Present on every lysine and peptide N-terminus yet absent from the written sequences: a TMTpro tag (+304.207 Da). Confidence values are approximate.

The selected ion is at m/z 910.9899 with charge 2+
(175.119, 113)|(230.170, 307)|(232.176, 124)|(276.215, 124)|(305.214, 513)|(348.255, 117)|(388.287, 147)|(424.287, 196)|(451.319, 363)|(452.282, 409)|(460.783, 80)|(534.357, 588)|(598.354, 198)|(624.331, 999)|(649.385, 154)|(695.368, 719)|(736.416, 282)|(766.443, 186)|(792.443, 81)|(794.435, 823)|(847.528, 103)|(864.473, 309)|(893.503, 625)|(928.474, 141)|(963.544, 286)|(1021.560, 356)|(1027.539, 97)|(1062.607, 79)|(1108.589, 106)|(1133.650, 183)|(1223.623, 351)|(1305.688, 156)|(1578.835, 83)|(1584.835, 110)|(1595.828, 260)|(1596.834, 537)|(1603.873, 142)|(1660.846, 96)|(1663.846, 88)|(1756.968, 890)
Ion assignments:
ion	m/z
y1	451.319
y2	598.354
y5	928.474
y6	1027.539
b1	452.282
b3	624.331
b4	695.368
b5	794.435
b6	893.503
b7	1021.560
b8	1108.589
b9	1223.623
y2-CH4SO	534.357
y3-CH4SO	649.385
y4-CH4SO	736.416
y5-CH4SO	864.473
y6-CH4SO	963.544
y7-CH4SO	1062.607
y8-CH4SO	1133.650
y10-CH4SO	1305.688
a1	424.287
a5	766.443
intact tag	305.214
Plausible peptides:
  FGDAVVQSDM[+15.9949]K: confident, 99%
Chemical formula: C67[13C]14H131N15[15N]4O25S | Theoretical neutral mass: 1819.9635 Da | Explained intensity: 70% | Cleavages seen: 9 of 10 | Precursor neutral mass: 1819.965 Da

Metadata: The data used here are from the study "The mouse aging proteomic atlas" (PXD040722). The sample was prepared from Mus musculus. The sample: strain: C57BL/6J; genotype: wild type; mixed in run: ages 6, 15, 24 and 30 months. Protein digestion was performed with trypsin. Recorded on Orbitrap Fusion Lumos.